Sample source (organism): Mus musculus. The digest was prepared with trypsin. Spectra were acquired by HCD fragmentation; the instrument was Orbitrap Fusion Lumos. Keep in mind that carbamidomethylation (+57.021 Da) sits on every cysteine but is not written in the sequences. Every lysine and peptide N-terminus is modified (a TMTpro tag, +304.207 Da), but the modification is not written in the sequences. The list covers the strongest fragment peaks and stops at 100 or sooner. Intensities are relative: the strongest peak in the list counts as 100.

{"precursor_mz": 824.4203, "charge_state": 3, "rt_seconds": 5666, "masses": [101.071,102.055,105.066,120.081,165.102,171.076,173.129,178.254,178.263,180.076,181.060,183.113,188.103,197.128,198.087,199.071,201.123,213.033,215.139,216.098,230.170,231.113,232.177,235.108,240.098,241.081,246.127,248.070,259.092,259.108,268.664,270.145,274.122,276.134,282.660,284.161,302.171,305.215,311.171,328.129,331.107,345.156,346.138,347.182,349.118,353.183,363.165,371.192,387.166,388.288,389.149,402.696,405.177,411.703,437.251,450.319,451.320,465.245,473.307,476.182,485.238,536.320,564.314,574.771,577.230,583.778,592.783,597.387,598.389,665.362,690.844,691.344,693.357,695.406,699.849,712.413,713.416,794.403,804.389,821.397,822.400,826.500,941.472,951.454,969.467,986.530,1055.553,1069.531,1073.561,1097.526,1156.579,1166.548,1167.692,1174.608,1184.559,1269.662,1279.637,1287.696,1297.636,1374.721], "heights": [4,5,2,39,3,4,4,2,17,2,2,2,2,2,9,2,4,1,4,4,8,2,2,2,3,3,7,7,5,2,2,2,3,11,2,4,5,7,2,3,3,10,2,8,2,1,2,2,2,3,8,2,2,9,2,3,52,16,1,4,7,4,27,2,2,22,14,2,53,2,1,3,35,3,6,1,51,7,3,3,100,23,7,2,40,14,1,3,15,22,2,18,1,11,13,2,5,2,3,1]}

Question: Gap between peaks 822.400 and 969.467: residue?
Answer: Gap 147.067: phenylalanine (F), residue mass 147.068.

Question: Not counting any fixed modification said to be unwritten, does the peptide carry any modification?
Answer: Nope.

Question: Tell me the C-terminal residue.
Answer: K, that is, lysine.

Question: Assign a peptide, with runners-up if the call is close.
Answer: {"CVEEFQSLTSCLDFK": "99%"}

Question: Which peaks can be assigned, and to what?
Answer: immonium Q = 101.071; immonium E = 102.055; immonium F = 120.081; SL-CO internal = 173.129; SL-H2O internal = 183.113; QS-CO internal = 188.103; LT-H2O internal = 197.128; QS-H2O internal = 198.087; SL internal = 201.123; LT internal = 215.139; QS internal = 216.098; EE-H2O internal = 241.081; CL-CO internal = 246.127; SC internal = 248.070; EE internal = 259.092; CL internal = 274.122; FQ internal = 276.134; SLT-H2O internal = 284.161; SLT internal = 302.171; tag ion = 305.215; TSC-H2O internal = 331.107; FQS-H2O internal = 345.156; TSC internal = 349.118; FQS internal = 363.165; EFQ-H2O internal = 387.166; CLD internal = 389.149; EFQ internal = 405.177; a1 = 437.251; y1 = 451.320; b1 = 465.245; SCLD internal = 476.182; a2 = 536.320; b2 = 564.314; y2 = 598.389; a3 = 665.362; b3 = 693.357; y3-H2O = 695.406; y3 = 713.416; a4 = 794.403; b4-H2O = 804.389; b4 = 822.400; y4 = 826.500; a5 = 941.472; b5-H2O = 951.454; b5 = 969.467; y5 = 986.530; y6-H2O = 1055.553; a6 = 1069.531; y6 = 1073.561; b6 = 1097.526; b7-H2O = 1166.548; y7 = 1174.608; b7 = 1184.559; b8-H2O = 1279.637; y8 = 1287.696; b8 = 1297.636; y9 = 1374.721

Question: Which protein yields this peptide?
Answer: Apolipoprotein M (Apom, Q9Z1R3), residues 159 to 173.

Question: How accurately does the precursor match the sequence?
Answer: m/z (calc) = 824.4196; error = +0.9 ppm.

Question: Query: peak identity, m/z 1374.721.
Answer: Assignment for m/z 1374.721: y9, i.e. the last 9 residues (SLTSCLDFK), charge 1+.

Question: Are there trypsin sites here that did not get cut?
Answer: None were missed.